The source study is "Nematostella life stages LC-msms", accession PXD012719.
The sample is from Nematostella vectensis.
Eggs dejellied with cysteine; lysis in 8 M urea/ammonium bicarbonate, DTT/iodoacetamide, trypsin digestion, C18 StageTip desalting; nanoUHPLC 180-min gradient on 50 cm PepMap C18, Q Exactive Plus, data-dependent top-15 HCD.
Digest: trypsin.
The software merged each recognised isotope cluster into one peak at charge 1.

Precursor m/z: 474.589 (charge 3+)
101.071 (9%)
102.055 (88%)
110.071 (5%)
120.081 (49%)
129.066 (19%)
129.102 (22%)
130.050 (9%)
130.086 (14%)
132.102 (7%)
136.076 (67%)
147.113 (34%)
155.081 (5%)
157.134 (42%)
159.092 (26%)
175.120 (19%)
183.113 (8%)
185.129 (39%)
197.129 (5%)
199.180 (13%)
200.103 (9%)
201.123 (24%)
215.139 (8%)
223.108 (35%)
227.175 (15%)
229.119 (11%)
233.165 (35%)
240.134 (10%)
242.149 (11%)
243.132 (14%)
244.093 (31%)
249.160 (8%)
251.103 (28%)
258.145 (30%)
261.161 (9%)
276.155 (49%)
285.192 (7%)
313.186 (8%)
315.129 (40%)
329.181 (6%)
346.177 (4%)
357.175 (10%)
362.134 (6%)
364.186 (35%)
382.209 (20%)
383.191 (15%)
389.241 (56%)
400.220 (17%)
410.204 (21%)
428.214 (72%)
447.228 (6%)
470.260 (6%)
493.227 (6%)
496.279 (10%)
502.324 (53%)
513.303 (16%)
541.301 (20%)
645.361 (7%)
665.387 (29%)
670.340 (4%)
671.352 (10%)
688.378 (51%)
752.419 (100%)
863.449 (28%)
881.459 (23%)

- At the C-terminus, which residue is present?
  Lysine, K.

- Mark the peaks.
  147.113 y1+ +K, 276.155 y2+ +E, 389.241 y3+ +L, 502.324 y4+ +L, 665.387 y5+ +Y, 752.419 y6+ +S, 881.459 y7+ +E, 185.129 b2+ +LA, 242.149 b3+ +G, 313.186 b4+ +A, 428.214 b5+ +D, 541.301 b6+ +I, 670.340 b7+ +E, 129.102 y1-H2O+, 130.086 y1-NH3+, 258.145 y2-H2O+, 863.449 y7-H2O+, 410.204 b5-H2O+, 157.134 a2+, 285.192 a4+, 400.220 a5+, 513.303 a6+, 101.071 int(AG-CO), 129.066 int(AG), 199.180 int(LL-CO), 200.103 int(AGA), 201.123 int(DI-CO), 215.139 int(IE-CO), 223.108 int(SY-CO), 227.175 int(LL), 229.119 int(DI), 243.132 int(IE), 244.093 int(GAD), 251.103 int(SY), 315.129 int(AGAD), 346.177 int(SYL-H2O), 357.175 int(GADI), 364.186 int(SYL), 493.227 int(IESY), 102.055 E immonium, 136.076 Y immonium

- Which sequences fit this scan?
  LAGADIESYLLEK
ID confidence: 0.99
Alternatives: n/a

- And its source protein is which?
  Uncharacterized protein (NEMVEDRAFT_v1g93924, A7RUG0), residues 254 to 266; the same sequence is also encoded elsewhere (other genes: 1).